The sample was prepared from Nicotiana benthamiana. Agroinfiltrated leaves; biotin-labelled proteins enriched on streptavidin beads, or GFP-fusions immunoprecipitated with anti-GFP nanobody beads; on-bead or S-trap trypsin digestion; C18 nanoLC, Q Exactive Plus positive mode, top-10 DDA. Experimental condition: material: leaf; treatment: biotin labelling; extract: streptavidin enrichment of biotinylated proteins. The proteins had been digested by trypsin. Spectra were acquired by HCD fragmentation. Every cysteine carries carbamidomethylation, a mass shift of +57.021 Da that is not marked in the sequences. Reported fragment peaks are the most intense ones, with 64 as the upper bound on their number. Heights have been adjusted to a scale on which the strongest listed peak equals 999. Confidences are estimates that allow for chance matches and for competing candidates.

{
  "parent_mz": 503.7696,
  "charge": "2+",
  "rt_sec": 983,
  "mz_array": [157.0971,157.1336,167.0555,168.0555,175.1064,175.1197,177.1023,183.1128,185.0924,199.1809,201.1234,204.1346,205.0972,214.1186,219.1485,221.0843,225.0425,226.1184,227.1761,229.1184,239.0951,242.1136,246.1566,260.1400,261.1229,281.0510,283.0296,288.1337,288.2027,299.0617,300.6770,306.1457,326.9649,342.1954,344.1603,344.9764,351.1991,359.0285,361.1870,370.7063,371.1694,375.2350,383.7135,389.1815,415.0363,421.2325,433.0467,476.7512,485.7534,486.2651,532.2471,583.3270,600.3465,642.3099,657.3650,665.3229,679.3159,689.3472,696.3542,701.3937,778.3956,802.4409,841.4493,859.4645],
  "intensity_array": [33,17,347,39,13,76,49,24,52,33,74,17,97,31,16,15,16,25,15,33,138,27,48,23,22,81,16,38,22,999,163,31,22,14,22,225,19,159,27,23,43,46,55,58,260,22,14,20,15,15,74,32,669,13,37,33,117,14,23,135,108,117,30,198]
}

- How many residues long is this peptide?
  Peptide length = 9 residues.

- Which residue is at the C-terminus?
  Residue: arginine (R).

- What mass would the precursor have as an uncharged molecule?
  1005.525 Da. Working: subtract the proton mass 1.00728 from the m/z, then multiply by 2.

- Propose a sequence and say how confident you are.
  FGTTPQSIR, 99%

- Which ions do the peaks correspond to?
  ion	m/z
y1	175.1197
y2	288.2027
y3	375.2350
y5	600.3465
y5 2+	300.6770
y6	701.3937
y6 2+	351.1991
y7	802.4409
y8	859.4645
b2	205.0972
b3	306.1457
y4-NH3	486.2651
y6-H2O 2+	342.1954
y8-H2O	841.4493
y8-H2O 2+	421.2325
b3-H2O	288.1337
b4-H2O	389.1815
a2	177.1023

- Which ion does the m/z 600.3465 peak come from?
  You are looking at y5 at m/z 600.3465, which corresponds to the last 5 residues (PQSIR), charge 1+.

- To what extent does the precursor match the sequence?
  m/z (calc) = 503.7694; error = +0.3 ppm.

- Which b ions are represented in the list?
  b2 and b3.